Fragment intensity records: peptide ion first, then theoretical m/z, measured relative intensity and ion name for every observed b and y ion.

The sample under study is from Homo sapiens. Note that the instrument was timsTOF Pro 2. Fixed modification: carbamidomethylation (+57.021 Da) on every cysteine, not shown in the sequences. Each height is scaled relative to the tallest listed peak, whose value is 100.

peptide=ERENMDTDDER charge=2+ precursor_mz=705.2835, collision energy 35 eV
1124.416	24.1% y9
1106.406	11.1% b9
991.379	23.1% b8
881.331	20.4% y7
876.352	19.4% b7
775.304	25.0% b6
750.290	21.3% y6
635.263	82.4% y5
534.215	29.6% y4
529.237	66.7% b4
419.188	59.3% y3
415.194	24.1% b3
304.162	100.0% y2

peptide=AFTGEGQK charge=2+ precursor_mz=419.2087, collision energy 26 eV
766.373	17.2% y7
691.305	7.7% b7
619.305	100.0% y6
518.257	52.0% y5
506.225	13.5% b5
461.235	28.9% y4
332.193	32.1% y3
320.160	12.7% b3
275.171	7.4% y2
219.113	14.6% b2

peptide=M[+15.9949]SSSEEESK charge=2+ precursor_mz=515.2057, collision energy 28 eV
882.369	68.4% y8
795.337	35.1% y7
708.305	45.6% y6
667.224	21.1% b6
621.273	82.5% y5
492.230	100.0% y4
363.187	19.3% y3
235.075	26.3% b2
234.145	94.7% y2

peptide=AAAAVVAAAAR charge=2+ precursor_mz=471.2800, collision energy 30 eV
799.478	50.7% y9
728.441	69.4% y8
657.404	38.8% y7
558.336	100.0% y6
459.267	37.3% y5
384.224	29.1% b5
285.156	19.4% b4
214.119	27.6% b3

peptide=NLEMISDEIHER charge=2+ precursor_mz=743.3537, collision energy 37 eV
1258.573	33.3% y10
1182.546	16.7% b10
1129.531	57.6% y9
998.490	75.8% y8
885.406	16.7% y7
798.374	71.2% y6
683.347	16.7% y5
601.301	65.1% b5
554.305	65.1% y4
488.217	56.1% b4
441.220	100.0% y3
357.177	83.3% b3
304.162	83.3% y2
228.134	37.9% b2

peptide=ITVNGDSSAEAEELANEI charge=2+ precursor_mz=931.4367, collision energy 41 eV
1416.649	15.4% b14
1303.565	36.9% b13
1175.543	56.9% y11
1174.522	58.4% b12
1045.480	61.5% b11
1017.474	32.3% y9
974.443	38.5% b10
888.431	72.3% y8
845.400	38.5% b9
817.394	15.4% y7
774.363	36.9% b8
688.351	58.4% y6
687.331	20.0% b7
600.299	18.5% b6
559.309	61.5% y5
485.272	15.4% b5
446.225	52.3% y4
428.250	100.0% b4
375.187	36.9% y3
261.145	56.9% y2

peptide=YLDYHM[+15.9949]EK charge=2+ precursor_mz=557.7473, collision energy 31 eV
968.382	88.7% b7
951.424	100.0% y7
839.339	20.8% b6
838.340	88.7% y6
723.313	71.7% y5
692.304	86.8% b5
560.250	22.6% y4
423.191	83.0% y3

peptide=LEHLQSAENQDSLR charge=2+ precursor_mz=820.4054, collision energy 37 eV
1147.534	33.8% y10
1019.475	57.4% y9
779.405	17.7% b7
621.336	30.9% b5
618.321	51.5% y5
380.193	100.0% b3
288.203	76.5% y2

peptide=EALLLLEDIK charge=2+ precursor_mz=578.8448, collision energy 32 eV
956.603	9.2% y8
843.519	82.3% y7
730.435	68.8% y6
617.350	100.0% y5
540.339	29.1% b5
504.266	36.9% y4
427.255	39.0% b4
375.224	28.4% y3
314.171	58.9% b3
260.197	41.1% y2

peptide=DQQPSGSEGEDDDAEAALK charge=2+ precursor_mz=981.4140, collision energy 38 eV
1590.677	38.5% y16
1133.496	38.5% y11
1076.474	19.2% y10
1015.396	63.5% b10
947.432	59.6% y9
829.332	25.0% b8
700.290	92.3% b7
613.258	84.6% b6
531.314	100.0% y5
372.151	100.0% b3
331.234	42.3% y3
260.197	76.9% y2

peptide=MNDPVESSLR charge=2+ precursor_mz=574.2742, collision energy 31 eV
902.458	35.9% y8
787.431	40.6% y7
690.378	67.2% y6
591.310	57.8% y5
375.235	85.9% y3
246.091	100.0% b2